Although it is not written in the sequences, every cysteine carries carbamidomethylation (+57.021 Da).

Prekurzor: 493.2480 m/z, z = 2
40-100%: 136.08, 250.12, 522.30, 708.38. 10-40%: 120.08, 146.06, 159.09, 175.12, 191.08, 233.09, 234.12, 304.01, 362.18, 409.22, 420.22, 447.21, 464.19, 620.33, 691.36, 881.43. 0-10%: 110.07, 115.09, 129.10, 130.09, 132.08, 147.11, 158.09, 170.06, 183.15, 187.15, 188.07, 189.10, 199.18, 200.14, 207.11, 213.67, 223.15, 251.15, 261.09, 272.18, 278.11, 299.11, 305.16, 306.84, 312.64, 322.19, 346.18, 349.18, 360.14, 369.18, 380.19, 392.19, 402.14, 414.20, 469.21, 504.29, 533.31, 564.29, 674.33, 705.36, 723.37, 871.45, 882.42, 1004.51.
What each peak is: 120.08 [imm. F], 136.08 [imm. Y], 158.09 [y1-NH3], 159.09 [imm. W], 175.12 [y1], 250.12 [a2], 261.09 [b2-NH3], 278.11 [b2], 305.16 [y2-NH3], 322.19 [y2], 346.18 [y5-NH3++], 392.19 [y3-NH3], 409.22 [y3], 464.19 [b3], 504.29 [y4-H2O], 522.30 [y4], 691.36 [y5-NH3], 708.38 [y5], 871.45 [y6]
Interpretation: NYWISFR, 0.99
Mods: none | Molecular formula: C48H64N12O11 | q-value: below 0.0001 | Measured neutral mass: 984.481 Da
Probably mixed in: QGDIIESISIASSR [z=3] - 349.18 [y3], 414.20 [b4], 420.22 [y4], 533.31 [y5], 620.33 [y6]

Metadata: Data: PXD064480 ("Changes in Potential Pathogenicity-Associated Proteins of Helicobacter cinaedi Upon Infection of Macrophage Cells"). The analysed material came from Helicobacter cinaedi CCUG 18818 = ATCC BAA-847. Sample details: strain: ATCC BAA-847. Protein cleavage by trypsin. The instrument used was Q Exactive HF.